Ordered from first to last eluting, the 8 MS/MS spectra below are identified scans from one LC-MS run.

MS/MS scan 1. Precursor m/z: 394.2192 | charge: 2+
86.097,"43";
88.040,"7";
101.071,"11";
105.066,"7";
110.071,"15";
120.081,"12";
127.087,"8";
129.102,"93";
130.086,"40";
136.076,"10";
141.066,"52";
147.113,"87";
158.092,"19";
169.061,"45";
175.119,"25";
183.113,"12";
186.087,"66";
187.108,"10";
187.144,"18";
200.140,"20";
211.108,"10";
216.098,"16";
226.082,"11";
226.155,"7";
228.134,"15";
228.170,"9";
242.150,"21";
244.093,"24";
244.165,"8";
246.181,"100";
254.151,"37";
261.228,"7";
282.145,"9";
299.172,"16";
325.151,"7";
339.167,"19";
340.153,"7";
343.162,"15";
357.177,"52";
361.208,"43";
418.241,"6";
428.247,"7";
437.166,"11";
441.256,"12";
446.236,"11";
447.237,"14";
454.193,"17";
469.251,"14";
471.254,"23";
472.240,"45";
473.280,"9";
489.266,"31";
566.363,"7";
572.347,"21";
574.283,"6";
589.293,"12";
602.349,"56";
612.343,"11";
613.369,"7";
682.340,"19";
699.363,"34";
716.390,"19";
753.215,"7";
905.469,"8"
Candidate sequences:
1. ANLQDVK, 0.99
Monoisotopic mass: 786.4236 Da
Order taken from the database: none
Fragment assignments:
y2 246.181
y1-H2O 129.102
y1 147.113
b2 186.087
y5 602.349
int LQD 357.177
y4-NH3 472.240
b2-NH3 169.061
y3 361.208
Imm-L/I 86.097
y1-NH3 130.086
y6-NH3 699.363
y4 489.266
int QD 244.093
y4-H2O 471.254
int LQ 242.150
int NL-CO 200.140
y6 716.390
a2 158.092
b3 299.172
int QD-CO 216.098
int NL 228.134
int QDV 343.162
Imm-Q 101.071
y2-H2O 228.170
b3-NH3 282.145
Imm-D 88.040

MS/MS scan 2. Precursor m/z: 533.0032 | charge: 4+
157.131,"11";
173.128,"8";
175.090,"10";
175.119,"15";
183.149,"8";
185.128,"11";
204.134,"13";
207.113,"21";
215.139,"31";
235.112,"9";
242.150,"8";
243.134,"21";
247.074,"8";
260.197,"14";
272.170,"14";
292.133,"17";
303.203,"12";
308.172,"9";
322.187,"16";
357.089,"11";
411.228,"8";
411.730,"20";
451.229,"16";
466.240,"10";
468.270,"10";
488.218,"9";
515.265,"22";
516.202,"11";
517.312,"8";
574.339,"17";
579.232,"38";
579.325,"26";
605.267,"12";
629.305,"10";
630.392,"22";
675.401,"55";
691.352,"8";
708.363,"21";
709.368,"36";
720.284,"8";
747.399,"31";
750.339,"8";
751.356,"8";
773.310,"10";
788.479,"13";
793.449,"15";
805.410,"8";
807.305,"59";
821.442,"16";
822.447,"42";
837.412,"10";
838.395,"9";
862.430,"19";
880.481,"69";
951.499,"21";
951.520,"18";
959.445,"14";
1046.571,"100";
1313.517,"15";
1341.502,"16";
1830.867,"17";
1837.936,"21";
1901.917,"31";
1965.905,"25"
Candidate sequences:
1. YAM[Oxidation]NTHM[Oxidation]HADHITGSGLLK, 0.90
Monoisotopic mass: 2127.9830 Da
Order taken from the database: M3-H11, T13-L17, L18-K19
Fragment assignments:
y7 675.401
b5-H2O 579.232
y18-CH4SO 1901.917
y18 1965.905
a2 207.113
b11 1341.502
a11 1313.517
y2 260.197
y8 788.479
b2 235.112

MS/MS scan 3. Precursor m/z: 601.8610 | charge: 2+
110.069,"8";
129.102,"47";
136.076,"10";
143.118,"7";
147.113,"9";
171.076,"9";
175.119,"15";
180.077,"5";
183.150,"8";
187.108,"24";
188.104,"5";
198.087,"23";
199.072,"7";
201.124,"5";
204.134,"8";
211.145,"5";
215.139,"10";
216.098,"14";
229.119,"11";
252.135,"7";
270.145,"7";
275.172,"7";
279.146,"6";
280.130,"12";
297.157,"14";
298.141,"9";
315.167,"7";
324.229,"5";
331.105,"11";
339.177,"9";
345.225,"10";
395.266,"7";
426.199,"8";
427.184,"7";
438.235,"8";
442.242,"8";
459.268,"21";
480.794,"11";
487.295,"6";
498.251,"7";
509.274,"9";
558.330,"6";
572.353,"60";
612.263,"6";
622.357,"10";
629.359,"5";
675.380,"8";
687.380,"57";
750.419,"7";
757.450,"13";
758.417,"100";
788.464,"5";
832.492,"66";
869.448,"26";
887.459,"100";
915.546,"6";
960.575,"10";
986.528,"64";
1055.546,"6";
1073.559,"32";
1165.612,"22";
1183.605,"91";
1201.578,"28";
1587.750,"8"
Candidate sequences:
1. EIKPILAYAGK, 0.99
Monoisotopic mass: 1201.7071 Da
Order taken from the database: E1-I2, P4-I5
Fragment assignments:
y8 832.492
y1-H2O 129.102
y2-NH3 187.108
y9²⁺ 480.794
a2 215.139
y6 622.357
Imm-Y 136.076
y5 509.274
y1 147.113
y2 204.134
y4 438.235
y3 275.172

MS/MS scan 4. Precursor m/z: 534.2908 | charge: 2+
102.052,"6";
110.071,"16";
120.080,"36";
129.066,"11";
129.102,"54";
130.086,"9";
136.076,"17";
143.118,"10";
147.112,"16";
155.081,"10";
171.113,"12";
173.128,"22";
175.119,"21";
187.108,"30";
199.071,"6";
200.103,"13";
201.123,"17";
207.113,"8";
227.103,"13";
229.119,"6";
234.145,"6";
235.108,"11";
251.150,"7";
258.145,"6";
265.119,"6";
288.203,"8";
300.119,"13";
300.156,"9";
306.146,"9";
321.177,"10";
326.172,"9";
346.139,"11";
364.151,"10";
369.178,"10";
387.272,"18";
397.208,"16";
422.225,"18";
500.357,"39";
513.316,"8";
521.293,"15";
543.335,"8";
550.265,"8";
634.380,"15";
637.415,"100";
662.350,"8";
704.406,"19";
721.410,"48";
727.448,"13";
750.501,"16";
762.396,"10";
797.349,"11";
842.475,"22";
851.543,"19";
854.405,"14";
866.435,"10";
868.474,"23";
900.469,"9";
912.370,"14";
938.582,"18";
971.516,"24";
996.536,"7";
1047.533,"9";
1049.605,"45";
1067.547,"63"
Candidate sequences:
1. AGAFSLVTSSK, 0.99
Monoisotopic mass: 1066.5659 Da
Order taken from the database: none
Fragment assignments:
y1-H2O 129.102
y7 721.410
Imm-F 120.080
y8 868.474
y4 422.225
y1 147.112
y5 521.293
y6 634.380
b3 200.103
b2 129.066
y3 321.177
int AFS 306.146
y1-NH3 130.086
y10 996.536
y2 234.145

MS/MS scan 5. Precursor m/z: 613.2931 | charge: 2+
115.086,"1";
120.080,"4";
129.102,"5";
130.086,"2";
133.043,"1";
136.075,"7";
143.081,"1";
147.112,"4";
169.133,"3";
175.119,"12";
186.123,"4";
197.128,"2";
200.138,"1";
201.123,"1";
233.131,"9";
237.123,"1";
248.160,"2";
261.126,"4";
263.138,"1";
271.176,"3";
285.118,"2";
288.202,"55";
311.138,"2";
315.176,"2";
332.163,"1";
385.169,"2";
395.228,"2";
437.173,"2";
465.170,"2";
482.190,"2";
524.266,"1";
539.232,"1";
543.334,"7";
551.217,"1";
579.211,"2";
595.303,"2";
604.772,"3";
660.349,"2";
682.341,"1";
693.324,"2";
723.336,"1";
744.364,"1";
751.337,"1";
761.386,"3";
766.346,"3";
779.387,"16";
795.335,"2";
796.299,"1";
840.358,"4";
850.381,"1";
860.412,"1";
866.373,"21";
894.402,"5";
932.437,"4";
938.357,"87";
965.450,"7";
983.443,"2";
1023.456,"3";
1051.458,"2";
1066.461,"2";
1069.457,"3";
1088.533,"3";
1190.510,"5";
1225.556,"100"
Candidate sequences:
1. M[Oxidation]LADPSAEFTK, 0.90
Monoisotopic mass: 1224.5696 Da
Order taken from the database: M1-L2
Fragment assignments:
y7 779.387
a2 233.131
y9 965.450
y1-H2O 129.102
Imm-F 120.080
b2 261.126
y1 147.112
y7-H2O 761.386
prec-NH3²⁺ 604.772
y3 395.228
b2-CH4SO 197.128
y2 248.160
y1-NH3 130.086
y5 595.303
b3 332.163
y4 524.266
y6 682.341

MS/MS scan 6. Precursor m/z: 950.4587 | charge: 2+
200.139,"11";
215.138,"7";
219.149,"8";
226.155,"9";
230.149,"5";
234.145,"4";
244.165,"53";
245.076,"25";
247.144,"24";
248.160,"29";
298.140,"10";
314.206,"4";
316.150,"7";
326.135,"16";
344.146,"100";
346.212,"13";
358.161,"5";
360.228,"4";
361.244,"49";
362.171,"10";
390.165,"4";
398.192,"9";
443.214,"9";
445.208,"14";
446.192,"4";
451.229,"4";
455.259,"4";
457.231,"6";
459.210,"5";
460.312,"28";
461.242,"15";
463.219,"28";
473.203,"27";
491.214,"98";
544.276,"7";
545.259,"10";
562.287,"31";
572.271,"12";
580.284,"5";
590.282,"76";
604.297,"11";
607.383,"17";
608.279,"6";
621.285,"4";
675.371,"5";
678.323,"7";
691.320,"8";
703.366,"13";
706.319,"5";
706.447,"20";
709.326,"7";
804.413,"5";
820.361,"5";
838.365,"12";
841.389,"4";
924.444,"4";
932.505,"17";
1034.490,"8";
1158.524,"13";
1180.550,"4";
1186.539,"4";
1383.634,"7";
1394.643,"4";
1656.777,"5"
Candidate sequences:
1. NIQDHTEITQVDFDPK, 0.90
Monoisotopic mass: 1898.9010 Da
Order taken from the database: N1-H5, I8-Q10, F13-D14, P15-K16
Fragment assignments:
y2 244.165
b7 838.365
a2 200.139
y2-H2O 226.155
b9-H2O 1034.490
b6-H2O 691.320
b6 709.326
b5 608.279
b7-H2O 820.361
a5 580.284
b10 1180.550
y5 621.285
b12 1394.643
Probable co-eluting peptide: EGYPAPQGPYYC[Carbamidomethyl]GVGASK [z=2] - y2 234.145, y7 678.323, y8 841.389, y11 1158.524, y13 1383.634

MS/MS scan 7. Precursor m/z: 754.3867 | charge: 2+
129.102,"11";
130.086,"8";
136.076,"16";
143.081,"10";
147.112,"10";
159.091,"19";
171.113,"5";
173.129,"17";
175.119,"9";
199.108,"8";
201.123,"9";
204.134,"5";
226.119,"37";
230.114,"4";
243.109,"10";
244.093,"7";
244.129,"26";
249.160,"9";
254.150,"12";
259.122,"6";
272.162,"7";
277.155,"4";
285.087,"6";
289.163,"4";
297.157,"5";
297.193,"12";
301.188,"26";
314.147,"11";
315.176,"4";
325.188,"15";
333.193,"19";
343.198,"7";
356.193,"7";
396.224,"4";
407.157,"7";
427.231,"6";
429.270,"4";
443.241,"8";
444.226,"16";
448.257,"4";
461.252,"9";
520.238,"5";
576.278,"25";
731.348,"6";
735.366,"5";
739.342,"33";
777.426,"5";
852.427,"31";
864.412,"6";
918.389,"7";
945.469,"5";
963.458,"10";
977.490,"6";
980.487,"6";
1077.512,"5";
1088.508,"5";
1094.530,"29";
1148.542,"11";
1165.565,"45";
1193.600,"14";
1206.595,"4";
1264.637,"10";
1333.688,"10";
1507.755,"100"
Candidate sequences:
1. TGRPGFDVIFENR, 0.90
Monoisotopic mass: 1506.7579 Da
Order taken from the database: T1-R3, P4-D7, V8-E11
Fragment assignments:
y10 1193.600
y1 175.119
b7 731.348
y6 777.426
y2 289.163
b3 315.176

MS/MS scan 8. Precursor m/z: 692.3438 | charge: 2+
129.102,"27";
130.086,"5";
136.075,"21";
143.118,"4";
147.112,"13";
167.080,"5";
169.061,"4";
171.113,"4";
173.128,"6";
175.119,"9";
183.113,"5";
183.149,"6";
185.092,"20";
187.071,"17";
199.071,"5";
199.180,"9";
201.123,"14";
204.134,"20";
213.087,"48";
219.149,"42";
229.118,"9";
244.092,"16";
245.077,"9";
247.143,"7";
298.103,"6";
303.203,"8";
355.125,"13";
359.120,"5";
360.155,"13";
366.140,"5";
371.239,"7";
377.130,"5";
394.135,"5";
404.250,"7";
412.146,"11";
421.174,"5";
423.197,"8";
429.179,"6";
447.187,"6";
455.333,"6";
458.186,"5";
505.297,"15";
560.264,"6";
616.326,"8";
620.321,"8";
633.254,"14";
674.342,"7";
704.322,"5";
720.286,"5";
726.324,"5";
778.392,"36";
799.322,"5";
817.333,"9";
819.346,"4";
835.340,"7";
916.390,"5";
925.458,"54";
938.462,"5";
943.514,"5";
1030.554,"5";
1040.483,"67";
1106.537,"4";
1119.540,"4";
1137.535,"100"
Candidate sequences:
1. VFPDFSADTTVGK, 0.99
Monoisotopic mass: 1382.6718 Da
Order taken from the database: V1-F2, S6-A7
Fragment assignments:
y11 1137.535
y10 1040.483
y9 925.458
int PD 213.087
a2 219.149
y8 778.392
y1-H2O 129.102
y2 204.134
int PD-CO 185.092
int AD 187.071
y5 505.297
int TV 201.123
int PDFSAD 633.254
y1 147.112
int FPD 360.155
y3 303.203
y6 620.321
y4 404.250
y7-NH3 674.342
b2 247.143
int TV-CO 173.128
y11-H2O²⁺ 560.264
int PDFS 447.187
int DFSA 421.174
int TV-H2O 183.113
y1-NH3 130.086
y11-H2O 1119.540

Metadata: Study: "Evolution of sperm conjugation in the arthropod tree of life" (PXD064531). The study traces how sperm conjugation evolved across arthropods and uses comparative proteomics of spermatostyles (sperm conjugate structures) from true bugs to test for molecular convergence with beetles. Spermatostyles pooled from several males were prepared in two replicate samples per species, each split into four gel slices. Conditions of this sample: organism: Cuerna striata; material: spermatostyles (pooled from several males); extract: SDS-PAGE gel slice, in-gel tryptic digest; fraction: gel slice 4. Digestion enzyme: trypsin. What were the spectra measured on? Orbitrap Fusion Lumos.